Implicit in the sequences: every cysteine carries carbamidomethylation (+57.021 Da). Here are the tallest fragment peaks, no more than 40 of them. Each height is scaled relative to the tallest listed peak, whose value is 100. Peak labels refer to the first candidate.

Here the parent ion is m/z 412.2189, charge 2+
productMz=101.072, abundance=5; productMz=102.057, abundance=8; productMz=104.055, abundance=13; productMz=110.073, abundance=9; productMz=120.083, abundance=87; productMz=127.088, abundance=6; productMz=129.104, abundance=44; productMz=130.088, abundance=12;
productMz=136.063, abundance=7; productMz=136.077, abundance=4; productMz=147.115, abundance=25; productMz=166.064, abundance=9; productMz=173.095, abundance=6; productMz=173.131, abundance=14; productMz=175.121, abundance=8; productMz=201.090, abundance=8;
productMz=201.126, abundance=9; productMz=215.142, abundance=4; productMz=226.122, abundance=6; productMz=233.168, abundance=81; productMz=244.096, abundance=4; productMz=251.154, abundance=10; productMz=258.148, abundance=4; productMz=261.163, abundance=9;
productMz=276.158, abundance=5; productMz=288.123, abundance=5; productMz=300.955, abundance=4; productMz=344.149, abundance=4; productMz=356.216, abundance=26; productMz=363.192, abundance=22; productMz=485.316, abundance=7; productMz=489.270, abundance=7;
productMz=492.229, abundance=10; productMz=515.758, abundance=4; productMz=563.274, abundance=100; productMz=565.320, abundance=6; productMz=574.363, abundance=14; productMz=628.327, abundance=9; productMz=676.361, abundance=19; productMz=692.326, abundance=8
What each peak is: 147.115 -> y1 +K; 276.158 -> y2 +E; 363.192 -> y3 +S; 563.274 -> y5 +AE; 676.361 -> y6 +I; 261.163 -> b2 +FI; 129.104 -> y1-H2O; 130.088 -> y1-NH3; 258.148 -> y2-H2O; 233.168 -> a2; 173.095 -> int AE-CO; 201.090 -> int AE; 288.123 -> int AES; 102.057 -> Imm-E; 120.083 -> Imm-F
Putative peptide: FIAESEK
P(correct): 99%
Formula: C37H58N8O13
Precursor mass error: +13.2 ppm
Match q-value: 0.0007
Source protein: 2,3,4,5-tetrahydropyridine-2,6-dicarboxylate N-acetyltransferase (dapD, A0AAW9JUV0)
Protein positions: 9-15
Measured neutral mass: 822.423 Da
Residues the ladder does not order: A3-E4

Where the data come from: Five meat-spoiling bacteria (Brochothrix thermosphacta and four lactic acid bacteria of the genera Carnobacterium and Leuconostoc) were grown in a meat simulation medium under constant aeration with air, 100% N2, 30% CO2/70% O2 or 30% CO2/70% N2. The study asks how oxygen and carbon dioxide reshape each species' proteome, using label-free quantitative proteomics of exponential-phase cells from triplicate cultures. Experimental condition: material: bacterial cells; medium: meat simulation medium; time: exponential growth phase. The protein sample was treated with trypsin for digestion. The fragmentation method was HCD, and the measurements were made on Q Exactive HF-X.